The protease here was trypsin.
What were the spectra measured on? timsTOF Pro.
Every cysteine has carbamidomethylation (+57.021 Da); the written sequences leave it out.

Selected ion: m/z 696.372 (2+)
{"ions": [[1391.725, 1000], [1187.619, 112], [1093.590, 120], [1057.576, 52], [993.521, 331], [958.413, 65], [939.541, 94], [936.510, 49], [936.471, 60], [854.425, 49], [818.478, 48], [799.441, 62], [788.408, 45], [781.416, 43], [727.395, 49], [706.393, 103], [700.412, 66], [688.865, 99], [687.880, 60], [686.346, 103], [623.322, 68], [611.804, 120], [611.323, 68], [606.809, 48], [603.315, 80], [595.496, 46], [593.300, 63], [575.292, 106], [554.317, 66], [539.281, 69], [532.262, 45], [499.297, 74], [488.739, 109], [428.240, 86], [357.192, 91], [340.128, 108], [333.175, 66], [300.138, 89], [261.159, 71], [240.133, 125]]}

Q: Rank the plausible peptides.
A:
- GIEVGHIFSFGTK (99%)

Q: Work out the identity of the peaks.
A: 539.281 -> y5; 686.346 -> y6; 799.441 -> y7; 936.510 -> y8; 993.521 -> y9; 611.323 -> y11++; 593.300 -> b6; 706.393 -> b7; 623.322 -> b12++; 781.416 -> y7-H2O; 488.739 -> y9-NH3++; 575.292 -> b6-H2O